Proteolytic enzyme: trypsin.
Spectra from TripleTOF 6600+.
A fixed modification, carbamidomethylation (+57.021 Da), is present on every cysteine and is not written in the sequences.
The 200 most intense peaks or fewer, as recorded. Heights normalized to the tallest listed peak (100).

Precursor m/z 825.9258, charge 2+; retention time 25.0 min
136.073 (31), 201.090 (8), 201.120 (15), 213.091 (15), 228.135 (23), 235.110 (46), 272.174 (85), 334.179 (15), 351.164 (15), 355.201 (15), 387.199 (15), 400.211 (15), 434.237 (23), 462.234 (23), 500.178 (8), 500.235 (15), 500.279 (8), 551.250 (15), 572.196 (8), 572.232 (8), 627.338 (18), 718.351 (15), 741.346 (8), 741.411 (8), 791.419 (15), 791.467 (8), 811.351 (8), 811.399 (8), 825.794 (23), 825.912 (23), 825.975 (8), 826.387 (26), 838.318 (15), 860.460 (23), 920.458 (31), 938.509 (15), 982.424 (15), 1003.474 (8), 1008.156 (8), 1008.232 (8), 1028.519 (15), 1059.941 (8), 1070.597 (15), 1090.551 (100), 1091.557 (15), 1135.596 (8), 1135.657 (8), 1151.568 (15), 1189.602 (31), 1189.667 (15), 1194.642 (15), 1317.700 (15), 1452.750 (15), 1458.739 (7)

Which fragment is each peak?
y2 +PR at 272.174 | y3 +D at 387.199 | y4 +I at 500.279 | y6 +YQ at 791.419 | y7 +E at 920.458 | y9 +GL at 1090.551 | y10 +V at 1189.602 | y11 +Q at 1317.700 | b2 +YA at 235.110 | b3 +V at 334.179 | b4 +Q at 462.234 | b8 at 860.460 | b10 +YQ at 1151.568 | b13-H2O at 1458.739 | internal DP at 213.091 | internal VQ at 228.135 | imm(Y) at 136.073 | y9 isotope at 1091.557

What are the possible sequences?
YAVQVGLEYQIDPR [99%]

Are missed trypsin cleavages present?
None present.

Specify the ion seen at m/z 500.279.
m/z 500.279 is identified as y4, representing the last 4 residues (IDPR), charge 1+.

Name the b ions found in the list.
b2, b3, b4, b8 and b10.

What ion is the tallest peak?
For m/z 1090.551, the assignment is y9: the last 9 residues (GLEYQIDPR), charge 1+.